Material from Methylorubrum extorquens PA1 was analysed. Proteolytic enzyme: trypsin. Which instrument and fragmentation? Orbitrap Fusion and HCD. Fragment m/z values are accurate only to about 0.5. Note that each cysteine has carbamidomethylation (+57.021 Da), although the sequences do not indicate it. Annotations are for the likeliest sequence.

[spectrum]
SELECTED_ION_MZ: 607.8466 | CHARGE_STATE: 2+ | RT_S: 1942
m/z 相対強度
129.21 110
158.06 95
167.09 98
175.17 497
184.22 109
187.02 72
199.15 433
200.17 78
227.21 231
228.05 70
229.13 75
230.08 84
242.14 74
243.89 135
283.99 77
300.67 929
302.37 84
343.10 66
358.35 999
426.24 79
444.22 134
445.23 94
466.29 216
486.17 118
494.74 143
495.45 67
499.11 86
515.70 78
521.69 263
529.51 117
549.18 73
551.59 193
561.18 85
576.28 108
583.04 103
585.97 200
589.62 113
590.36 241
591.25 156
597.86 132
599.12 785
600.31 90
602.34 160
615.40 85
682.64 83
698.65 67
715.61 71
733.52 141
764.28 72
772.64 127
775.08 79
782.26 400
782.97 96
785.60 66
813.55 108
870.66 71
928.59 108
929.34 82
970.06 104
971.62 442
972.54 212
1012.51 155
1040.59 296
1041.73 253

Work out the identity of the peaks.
[(158.06, "y1-NH3"), (175.17, "y1"), (199.15, "a2"), (227.21, "b2"), (229.13, "y2-NH3"), (283.99, "b3"), (300.67, "y5²⁺"), (358.35, "y6²⁺"), (426.24, "y4-H2O"), (444.22, "y4"), (466.29, "y8²⁺"), (494.74, "y9²⁺"), (551.59, "y10²⁺"), (599.12, "precursor-H2O²⁺"), (615.40, "b6"), (715.61, "y6"), (870.66, "b8"), (1040.59, "b10")]

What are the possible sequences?
LLGTDDRVVAR
Reliability: 99%